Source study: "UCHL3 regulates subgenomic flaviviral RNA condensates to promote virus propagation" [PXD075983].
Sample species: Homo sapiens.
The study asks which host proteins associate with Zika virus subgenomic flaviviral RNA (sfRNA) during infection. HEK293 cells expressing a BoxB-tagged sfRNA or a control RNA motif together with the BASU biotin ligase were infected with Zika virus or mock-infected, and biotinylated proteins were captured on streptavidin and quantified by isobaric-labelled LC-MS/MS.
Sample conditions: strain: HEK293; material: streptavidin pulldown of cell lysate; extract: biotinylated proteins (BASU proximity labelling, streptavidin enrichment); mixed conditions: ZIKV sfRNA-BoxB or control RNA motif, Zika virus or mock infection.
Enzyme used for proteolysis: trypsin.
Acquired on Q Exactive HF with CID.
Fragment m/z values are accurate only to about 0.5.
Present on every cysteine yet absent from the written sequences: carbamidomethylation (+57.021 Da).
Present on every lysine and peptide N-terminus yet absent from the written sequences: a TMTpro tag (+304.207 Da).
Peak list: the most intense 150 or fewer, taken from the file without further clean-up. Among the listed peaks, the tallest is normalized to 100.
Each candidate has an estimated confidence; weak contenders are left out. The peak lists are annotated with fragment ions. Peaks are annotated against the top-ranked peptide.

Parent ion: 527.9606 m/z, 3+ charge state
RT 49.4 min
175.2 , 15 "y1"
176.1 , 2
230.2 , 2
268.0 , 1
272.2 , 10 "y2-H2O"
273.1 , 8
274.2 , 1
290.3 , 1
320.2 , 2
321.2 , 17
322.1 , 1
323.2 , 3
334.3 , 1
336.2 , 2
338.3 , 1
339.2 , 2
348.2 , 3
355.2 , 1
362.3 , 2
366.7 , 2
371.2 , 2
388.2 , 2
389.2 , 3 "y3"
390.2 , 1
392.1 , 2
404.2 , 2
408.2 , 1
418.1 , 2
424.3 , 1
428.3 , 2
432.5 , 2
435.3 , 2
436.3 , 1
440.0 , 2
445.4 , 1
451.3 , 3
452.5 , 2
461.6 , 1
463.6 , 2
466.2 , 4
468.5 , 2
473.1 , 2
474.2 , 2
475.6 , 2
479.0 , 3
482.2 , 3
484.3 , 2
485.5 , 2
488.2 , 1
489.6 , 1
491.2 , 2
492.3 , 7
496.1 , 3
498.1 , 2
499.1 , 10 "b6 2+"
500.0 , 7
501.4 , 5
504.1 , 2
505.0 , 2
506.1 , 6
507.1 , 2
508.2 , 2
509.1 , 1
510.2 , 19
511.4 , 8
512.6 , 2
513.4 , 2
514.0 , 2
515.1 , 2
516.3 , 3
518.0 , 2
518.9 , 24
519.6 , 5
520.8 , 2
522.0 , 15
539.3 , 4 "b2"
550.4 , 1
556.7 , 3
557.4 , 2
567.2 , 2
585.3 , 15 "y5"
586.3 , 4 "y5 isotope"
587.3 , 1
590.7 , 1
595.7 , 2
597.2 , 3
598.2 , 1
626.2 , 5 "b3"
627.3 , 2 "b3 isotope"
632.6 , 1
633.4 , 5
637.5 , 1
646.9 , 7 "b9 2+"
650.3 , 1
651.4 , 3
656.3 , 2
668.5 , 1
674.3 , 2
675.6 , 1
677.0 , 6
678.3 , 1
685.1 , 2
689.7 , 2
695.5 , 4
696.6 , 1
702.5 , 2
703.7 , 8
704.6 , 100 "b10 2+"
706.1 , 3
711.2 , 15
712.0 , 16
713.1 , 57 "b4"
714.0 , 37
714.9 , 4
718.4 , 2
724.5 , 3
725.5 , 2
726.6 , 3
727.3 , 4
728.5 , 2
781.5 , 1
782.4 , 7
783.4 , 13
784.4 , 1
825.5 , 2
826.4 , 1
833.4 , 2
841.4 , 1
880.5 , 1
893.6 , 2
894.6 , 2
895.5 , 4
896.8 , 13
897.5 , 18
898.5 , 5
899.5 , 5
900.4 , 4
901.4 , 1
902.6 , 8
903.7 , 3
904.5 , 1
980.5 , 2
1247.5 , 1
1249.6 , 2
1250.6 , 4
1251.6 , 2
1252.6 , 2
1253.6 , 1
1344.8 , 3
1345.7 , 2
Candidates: {"SFSSQRPVVDR": "high, 99%"}
Calculated mass: 1580.8595 Da
Mass error: +0.3 ppm
Protein: Protein PRRC2B (PRRC2B, Q5JSZ5)
Taxon: Homo sapiens
Measured neutral mass: 1580.860 Da